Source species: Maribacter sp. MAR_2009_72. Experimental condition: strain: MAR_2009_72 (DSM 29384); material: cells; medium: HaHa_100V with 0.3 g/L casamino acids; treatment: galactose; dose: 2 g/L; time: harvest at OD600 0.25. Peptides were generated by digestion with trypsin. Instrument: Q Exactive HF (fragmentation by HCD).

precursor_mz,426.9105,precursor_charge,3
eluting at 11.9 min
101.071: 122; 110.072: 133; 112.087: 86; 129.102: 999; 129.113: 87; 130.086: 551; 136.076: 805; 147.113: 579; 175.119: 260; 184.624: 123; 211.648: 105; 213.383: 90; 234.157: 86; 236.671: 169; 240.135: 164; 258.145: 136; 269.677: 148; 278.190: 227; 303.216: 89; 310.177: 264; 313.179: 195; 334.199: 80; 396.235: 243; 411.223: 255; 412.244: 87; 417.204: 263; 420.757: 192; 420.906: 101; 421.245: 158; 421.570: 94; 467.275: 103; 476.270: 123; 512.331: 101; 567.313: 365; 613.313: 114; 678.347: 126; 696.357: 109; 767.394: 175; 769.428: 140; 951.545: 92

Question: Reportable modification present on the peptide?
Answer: No modifications to list.

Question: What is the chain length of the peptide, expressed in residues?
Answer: It contains 11 residues.

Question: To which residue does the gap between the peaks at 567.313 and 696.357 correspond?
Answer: Gap 129.044: glutamate (E), residue mass 129.043.

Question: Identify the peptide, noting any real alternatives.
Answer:
* RKVQAEGVTYK: almost certain

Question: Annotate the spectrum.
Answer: 147.113 -> y1, 310.177 -> y2, 411.223 -> y3, 567.313 -> y5, 696.357 -> y6, 767.394 -> y7, 512.331 -> b4, 769.428 -> b7, 129.102 -> y1-H2O, 130.086 -> y1-NH3, 678.347 -> y6-H2O, 951.545 -> b9-H2O, 476.270 -> b9-H2O²⁺, 129.113 -> a1, 420.906 -> p-H2O³⁺, 240.135 -> GVT-H2O internal, 258.145 -> GVT internal, 101.071 -> immonium Q, 112.087 -> immonium R-NH3, 136.076 -> immonium Y

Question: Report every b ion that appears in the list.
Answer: b4 and b7.

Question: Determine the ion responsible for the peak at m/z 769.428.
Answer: The peak at m/z 769.428 is assigned to b7, which represents the first 7 residues (RKVQAEG), charge 1+.

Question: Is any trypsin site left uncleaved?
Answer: 2 altogether: after R1 and K2.